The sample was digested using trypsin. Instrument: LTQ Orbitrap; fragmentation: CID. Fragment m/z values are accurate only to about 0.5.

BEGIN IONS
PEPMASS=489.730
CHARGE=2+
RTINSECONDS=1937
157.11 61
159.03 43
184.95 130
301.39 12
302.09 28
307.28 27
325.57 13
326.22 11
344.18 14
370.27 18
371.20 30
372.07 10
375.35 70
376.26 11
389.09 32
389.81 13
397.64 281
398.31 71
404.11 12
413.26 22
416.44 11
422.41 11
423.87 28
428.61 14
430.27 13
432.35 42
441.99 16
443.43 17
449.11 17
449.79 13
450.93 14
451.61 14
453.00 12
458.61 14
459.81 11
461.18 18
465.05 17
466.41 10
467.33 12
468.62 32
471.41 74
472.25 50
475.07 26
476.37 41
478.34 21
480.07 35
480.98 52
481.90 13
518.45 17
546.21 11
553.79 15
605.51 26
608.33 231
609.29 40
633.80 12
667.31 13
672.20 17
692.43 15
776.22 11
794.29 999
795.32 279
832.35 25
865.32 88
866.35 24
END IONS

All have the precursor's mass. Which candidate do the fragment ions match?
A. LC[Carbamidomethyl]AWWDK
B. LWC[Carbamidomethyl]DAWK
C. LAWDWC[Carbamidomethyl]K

The answer is C. Matching the b and y ions to the spectrum gives 3 for A, 4 for B and 9 for C.

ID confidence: 0.99
Peak identities: 307.28 -> y(2), 608.33 -> y(4), 794.29 -> y(5), 397.64 -> y(5)++, 865.32 -> y(6), 184.95 -> b(2), 371.20 -> b(3), 832.35 -> b(6), 157.11 -> a(2), 159.03 -> Imm-W, 372.07 -> b(3) iso1, 609.29 -> y(4) iso1, 795.32 -> y(5) iso1, 866.35 -> y(6) iso1